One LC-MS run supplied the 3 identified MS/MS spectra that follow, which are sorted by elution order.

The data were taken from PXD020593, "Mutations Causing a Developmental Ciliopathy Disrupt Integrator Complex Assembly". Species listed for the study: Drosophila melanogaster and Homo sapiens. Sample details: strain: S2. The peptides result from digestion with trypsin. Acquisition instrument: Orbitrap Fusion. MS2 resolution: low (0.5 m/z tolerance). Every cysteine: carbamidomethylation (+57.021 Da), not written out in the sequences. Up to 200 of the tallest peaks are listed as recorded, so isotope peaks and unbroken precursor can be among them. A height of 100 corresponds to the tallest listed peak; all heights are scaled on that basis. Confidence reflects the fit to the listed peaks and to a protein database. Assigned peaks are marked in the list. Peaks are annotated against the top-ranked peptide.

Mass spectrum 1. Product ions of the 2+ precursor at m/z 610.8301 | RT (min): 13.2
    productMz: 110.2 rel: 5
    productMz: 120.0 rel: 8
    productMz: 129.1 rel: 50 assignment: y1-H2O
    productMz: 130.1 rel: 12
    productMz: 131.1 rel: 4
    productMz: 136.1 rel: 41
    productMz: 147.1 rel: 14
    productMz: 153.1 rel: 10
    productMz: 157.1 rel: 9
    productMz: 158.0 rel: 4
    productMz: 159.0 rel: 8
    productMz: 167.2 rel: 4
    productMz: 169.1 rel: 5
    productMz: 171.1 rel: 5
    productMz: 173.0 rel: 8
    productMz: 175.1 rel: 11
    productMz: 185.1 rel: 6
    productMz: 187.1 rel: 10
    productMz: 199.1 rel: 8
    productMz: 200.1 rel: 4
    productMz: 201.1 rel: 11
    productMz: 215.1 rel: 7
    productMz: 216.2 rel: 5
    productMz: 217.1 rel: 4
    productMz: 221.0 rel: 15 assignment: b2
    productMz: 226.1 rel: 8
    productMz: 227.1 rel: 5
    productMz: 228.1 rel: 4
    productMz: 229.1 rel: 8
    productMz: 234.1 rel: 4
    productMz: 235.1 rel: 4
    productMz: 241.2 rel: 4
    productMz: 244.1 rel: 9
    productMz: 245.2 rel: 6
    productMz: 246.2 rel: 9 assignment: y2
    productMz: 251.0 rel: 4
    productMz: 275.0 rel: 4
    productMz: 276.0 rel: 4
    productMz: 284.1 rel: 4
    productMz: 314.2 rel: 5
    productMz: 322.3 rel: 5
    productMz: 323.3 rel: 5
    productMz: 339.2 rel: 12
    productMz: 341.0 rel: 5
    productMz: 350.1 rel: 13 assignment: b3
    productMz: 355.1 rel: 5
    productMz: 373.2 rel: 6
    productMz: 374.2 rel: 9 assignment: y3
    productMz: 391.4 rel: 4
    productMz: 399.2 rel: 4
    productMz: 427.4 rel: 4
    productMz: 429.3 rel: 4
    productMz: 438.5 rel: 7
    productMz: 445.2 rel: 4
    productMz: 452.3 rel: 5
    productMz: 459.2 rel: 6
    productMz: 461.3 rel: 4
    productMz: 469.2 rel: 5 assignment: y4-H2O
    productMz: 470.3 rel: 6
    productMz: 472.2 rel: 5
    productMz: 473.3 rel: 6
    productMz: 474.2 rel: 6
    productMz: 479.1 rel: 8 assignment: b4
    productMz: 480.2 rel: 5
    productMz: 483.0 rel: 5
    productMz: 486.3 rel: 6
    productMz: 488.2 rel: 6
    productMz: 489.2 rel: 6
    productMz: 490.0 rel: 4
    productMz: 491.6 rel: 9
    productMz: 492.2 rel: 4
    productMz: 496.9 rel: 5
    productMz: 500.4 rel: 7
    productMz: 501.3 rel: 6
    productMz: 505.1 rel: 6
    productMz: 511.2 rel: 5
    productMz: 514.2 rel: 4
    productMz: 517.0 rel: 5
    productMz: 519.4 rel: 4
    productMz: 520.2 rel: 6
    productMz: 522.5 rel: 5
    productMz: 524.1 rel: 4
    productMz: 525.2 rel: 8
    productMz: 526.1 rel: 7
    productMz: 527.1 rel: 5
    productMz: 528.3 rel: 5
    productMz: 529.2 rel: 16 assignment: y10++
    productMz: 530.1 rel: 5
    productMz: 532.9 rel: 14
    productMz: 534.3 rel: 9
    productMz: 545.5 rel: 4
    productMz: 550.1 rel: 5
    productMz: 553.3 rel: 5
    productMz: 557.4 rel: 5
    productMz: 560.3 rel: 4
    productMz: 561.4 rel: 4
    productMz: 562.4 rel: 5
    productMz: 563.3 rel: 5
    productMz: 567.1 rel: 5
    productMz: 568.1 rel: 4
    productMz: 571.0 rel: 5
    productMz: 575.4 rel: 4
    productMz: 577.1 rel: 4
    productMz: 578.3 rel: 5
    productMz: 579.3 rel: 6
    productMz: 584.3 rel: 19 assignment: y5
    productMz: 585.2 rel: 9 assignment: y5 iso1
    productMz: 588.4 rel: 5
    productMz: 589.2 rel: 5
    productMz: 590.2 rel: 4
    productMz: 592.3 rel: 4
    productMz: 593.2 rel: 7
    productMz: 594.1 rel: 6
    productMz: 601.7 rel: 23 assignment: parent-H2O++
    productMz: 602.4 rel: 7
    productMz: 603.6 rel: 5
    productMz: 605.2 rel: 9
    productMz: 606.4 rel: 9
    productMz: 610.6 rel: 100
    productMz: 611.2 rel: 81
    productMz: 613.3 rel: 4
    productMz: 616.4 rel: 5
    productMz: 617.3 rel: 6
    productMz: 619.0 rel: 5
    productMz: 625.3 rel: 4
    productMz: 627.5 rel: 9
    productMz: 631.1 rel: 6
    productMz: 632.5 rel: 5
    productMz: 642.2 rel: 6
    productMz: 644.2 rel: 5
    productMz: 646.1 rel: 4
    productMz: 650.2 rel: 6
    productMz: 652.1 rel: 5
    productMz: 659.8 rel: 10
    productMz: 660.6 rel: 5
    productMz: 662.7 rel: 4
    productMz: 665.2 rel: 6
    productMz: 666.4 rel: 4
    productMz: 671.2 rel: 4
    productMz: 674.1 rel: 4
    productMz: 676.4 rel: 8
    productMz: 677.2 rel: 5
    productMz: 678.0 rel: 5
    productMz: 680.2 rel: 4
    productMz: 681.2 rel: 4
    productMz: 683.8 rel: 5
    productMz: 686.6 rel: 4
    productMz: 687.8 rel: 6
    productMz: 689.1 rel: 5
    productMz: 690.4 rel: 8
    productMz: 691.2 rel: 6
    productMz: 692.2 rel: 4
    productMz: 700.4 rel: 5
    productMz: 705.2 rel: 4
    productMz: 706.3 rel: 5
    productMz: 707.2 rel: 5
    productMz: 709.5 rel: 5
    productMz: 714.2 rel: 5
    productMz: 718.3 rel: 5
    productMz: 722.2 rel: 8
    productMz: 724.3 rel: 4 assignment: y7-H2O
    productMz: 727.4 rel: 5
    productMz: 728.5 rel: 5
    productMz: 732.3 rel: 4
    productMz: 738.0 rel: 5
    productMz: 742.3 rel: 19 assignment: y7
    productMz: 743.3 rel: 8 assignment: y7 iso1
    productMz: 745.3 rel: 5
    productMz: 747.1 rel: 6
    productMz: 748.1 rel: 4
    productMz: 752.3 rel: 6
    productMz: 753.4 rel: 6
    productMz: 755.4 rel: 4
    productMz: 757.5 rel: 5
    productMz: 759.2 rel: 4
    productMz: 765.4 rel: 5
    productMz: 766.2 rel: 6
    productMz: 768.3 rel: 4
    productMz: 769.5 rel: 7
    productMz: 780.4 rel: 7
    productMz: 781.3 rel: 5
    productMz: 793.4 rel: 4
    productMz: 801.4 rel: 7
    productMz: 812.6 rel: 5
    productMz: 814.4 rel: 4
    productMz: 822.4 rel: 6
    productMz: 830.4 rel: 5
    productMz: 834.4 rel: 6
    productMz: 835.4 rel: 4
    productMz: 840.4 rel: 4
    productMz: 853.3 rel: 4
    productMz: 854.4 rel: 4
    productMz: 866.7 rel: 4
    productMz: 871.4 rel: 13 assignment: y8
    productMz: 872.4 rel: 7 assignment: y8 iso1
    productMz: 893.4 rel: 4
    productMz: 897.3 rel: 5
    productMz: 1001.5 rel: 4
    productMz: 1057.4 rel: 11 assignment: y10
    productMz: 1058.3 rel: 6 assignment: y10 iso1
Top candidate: YGEEGTPLKVK
Estimated probability: 99%
Neutral mass: 1219.646 Da
Stretches of unproven order: G5-T6, P7-L8, V10-K11

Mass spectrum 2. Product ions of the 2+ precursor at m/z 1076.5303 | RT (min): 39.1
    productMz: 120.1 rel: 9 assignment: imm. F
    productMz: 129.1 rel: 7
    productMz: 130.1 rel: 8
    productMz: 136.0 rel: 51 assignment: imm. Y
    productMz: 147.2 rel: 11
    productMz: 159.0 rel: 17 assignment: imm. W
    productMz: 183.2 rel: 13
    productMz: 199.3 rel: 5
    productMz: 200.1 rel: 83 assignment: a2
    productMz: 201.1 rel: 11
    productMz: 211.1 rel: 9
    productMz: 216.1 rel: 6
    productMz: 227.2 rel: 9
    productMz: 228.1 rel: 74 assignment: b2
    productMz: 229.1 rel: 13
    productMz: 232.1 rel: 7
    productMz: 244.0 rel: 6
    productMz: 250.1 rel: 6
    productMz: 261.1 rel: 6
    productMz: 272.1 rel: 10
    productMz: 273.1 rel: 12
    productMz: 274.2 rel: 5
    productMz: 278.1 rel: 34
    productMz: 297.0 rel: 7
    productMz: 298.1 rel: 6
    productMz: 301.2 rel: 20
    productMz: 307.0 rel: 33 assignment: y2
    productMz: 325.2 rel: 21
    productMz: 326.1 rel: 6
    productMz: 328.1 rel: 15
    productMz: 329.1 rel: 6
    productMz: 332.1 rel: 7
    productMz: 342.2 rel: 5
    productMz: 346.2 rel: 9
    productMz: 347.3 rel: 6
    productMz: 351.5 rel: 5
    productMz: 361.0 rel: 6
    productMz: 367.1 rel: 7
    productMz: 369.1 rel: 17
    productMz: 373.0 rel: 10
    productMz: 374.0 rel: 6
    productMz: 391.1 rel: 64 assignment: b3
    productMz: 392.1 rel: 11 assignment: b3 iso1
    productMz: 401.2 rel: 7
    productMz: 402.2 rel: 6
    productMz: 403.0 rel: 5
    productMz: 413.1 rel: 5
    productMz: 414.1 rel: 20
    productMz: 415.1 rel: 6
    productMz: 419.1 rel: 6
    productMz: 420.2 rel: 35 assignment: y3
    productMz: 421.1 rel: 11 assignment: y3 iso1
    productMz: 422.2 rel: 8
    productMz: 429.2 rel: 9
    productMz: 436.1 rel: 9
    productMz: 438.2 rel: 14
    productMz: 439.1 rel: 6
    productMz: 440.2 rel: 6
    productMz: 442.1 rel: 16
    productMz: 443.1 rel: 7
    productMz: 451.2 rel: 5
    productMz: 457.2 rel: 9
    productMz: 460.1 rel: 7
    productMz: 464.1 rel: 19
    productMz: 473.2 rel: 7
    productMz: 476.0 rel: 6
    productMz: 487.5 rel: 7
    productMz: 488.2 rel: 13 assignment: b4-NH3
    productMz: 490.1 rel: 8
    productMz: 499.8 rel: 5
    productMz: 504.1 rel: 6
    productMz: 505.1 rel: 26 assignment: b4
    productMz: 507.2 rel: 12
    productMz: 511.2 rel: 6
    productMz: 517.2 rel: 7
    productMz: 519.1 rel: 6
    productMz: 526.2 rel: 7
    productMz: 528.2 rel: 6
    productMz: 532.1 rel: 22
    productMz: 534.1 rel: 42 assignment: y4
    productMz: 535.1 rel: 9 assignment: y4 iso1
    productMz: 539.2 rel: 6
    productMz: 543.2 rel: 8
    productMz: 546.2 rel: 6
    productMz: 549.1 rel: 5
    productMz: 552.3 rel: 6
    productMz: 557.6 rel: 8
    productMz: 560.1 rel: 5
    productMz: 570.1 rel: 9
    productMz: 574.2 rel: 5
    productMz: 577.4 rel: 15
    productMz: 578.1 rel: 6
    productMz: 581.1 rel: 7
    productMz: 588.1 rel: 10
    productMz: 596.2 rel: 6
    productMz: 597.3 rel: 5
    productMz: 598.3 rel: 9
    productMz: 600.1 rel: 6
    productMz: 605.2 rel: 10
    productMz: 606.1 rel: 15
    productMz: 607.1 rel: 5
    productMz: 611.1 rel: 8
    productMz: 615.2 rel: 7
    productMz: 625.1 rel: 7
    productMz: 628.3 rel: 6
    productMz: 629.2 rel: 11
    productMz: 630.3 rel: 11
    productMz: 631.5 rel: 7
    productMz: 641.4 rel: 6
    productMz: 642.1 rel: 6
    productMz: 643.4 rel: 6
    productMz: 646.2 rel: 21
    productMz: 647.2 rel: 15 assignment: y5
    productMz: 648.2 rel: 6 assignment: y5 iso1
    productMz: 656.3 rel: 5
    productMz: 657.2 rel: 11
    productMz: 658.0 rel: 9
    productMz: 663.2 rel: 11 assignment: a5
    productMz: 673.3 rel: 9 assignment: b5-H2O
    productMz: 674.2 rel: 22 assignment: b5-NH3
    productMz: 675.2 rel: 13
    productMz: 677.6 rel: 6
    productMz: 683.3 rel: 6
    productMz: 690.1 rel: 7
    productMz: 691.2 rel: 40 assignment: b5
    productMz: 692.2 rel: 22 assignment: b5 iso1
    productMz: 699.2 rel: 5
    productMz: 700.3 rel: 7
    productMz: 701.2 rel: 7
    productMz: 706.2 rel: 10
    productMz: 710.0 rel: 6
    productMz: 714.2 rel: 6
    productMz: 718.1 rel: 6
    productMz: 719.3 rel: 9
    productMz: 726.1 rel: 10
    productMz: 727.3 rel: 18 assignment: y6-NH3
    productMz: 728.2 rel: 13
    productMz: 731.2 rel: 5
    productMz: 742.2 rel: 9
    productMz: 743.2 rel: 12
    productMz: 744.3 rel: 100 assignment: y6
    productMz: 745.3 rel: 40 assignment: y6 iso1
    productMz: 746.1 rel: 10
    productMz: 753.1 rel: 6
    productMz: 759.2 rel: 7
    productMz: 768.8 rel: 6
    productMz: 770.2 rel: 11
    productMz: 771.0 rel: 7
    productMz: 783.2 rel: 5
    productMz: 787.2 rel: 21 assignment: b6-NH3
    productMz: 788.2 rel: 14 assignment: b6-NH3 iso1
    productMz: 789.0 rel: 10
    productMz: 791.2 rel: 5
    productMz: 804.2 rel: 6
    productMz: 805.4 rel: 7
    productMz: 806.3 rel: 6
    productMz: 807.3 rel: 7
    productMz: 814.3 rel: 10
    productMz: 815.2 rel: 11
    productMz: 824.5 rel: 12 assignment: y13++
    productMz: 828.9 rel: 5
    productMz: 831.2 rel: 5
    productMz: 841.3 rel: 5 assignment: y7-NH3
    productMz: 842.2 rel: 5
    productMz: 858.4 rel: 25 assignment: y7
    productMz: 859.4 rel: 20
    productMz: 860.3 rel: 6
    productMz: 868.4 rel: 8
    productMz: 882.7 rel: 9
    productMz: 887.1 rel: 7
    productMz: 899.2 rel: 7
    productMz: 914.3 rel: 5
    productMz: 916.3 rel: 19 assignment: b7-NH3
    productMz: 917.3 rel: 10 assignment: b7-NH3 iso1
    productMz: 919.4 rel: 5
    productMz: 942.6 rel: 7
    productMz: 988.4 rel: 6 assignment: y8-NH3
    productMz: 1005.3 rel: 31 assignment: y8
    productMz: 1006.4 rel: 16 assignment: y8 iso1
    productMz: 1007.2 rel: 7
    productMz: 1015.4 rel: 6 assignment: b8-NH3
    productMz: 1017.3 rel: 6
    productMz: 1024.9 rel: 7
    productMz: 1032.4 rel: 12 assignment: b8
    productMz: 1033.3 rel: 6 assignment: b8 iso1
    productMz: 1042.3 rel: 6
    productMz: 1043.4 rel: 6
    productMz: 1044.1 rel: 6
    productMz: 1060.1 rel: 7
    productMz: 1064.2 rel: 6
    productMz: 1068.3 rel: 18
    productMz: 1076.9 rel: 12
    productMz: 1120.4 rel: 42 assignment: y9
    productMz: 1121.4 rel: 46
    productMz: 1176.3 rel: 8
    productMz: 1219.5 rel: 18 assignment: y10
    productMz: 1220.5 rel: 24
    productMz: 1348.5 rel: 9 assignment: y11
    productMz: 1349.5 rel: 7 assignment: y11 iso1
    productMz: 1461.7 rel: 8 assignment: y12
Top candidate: NLYNWLEVDFNPLNLCK
Estimated probability: 99%
Neutral mass: 2151.046 Da
Stretches of unproven order: N1-L2, C16-K17

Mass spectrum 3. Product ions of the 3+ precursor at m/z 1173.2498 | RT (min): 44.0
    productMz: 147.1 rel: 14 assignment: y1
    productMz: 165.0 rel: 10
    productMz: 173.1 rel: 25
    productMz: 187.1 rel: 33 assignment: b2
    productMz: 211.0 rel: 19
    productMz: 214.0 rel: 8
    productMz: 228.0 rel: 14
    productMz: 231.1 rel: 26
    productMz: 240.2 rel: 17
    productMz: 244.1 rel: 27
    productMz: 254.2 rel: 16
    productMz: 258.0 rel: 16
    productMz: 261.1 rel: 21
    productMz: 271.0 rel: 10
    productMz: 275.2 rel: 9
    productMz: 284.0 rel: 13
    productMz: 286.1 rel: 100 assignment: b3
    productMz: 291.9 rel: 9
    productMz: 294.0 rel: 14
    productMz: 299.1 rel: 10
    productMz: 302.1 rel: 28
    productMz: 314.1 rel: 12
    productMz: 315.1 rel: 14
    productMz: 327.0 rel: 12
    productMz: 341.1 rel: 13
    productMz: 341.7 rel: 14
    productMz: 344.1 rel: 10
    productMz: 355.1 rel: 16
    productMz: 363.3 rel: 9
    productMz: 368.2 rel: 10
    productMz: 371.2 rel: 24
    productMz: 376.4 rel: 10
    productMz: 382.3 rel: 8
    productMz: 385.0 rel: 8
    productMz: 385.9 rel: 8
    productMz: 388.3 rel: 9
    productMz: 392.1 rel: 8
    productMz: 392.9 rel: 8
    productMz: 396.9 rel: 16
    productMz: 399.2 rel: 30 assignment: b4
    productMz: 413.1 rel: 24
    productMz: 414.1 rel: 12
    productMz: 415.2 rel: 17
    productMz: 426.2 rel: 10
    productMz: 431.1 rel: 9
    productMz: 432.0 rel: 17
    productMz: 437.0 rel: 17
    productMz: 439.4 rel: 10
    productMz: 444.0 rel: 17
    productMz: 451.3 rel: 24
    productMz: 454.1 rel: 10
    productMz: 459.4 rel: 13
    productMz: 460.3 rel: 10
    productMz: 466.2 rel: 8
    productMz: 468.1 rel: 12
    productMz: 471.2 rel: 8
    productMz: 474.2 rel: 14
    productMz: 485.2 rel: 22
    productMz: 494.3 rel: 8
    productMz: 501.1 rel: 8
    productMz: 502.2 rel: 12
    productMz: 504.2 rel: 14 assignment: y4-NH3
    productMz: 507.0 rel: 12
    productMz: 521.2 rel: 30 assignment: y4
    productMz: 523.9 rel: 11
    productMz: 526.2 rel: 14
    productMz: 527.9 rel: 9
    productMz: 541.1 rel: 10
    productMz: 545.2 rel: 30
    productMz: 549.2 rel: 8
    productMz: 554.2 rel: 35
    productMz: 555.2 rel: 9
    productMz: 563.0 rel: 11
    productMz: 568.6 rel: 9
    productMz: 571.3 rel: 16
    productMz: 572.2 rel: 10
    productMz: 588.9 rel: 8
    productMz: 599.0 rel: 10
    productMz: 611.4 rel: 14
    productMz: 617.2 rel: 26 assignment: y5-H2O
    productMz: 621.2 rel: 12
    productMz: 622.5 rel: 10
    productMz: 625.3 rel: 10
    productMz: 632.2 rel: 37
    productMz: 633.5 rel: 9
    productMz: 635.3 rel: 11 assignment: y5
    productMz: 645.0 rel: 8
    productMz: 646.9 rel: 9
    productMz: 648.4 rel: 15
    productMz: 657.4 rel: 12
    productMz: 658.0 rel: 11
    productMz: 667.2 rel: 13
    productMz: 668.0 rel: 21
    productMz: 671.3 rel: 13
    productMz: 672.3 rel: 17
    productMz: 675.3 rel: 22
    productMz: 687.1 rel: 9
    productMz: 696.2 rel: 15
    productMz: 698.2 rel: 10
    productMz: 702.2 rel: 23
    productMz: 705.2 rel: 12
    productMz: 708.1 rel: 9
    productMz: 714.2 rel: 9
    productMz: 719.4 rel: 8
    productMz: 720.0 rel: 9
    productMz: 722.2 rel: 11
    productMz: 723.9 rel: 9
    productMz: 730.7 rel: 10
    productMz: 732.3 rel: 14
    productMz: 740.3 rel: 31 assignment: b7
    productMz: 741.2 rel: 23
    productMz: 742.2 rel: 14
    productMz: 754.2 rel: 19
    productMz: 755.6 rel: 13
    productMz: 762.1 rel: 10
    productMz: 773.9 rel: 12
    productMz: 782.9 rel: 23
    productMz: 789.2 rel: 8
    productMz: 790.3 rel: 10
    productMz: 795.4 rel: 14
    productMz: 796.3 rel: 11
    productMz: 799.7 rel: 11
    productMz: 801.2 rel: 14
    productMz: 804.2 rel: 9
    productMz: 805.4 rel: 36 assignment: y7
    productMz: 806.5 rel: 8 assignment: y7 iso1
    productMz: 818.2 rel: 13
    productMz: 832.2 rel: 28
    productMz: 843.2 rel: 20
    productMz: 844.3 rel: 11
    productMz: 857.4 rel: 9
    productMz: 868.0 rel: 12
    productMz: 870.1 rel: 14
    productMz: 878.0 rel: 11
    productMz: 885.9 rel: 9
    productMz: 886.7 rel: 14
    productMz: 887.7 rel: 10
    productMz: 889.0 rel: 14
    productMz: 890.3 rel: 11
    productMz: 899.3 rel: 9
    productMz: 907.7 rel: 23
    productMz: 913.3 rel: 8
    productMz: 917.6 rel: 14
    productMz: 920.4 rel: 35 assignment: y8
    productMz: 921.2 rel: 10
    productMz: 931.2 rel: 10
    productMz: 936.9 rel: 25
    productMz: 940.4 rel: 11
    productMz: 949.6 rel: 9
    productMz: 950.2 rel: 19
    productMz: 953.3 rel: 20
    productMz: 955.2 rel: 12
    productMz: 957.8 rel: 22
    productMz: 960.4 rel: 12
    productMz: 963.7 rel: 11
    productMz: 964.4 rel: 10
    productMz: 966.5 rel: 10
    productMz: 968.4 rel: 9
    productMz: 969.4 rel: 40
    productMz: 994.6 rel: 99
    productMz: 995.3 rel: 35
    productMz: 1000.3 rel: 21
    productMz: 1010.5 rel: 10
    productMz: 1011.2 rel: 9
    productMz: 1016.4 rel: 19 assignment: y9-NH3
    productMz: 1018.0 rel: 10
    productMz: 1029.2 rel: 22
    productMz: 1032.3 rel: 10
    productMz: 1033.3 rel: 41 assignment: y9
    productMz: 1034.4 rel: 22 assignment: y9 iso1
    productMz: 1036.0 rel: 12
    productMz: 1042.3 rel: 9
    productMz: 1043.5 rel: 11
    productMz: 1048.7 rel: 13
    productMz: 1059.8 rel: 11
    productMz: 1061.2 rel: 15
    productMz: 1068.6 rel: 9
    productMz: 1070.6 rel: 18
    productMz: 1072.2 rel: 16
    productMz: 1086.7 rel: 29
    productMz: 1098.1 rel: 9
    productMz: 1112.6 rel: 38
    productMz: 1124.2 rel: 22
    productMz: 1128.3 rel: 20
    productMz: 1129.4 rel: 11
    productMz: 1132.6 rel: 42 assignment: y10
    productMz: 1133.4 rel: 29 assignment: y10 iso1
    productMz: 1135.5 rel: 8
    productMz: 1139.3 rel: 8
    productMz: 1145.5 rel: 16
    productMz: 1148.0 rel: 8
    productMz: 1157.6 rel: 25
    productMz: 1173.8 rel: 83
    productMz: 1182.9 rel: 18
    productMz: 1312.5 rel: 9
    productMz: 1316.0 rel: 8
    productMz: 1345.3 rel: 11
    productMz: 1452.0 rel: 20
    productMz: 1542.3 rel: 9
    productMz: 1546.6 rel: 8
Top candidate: EGVIPPFCDLLSCQDTQVINVVLDGLNNM(+15.99)LK
Estimated probability: 90%
Neutral mass: 3516.728 Da
Stretches of unproven order: E1-G2, P5-F7, C8-V21, G25-L26, N28-L30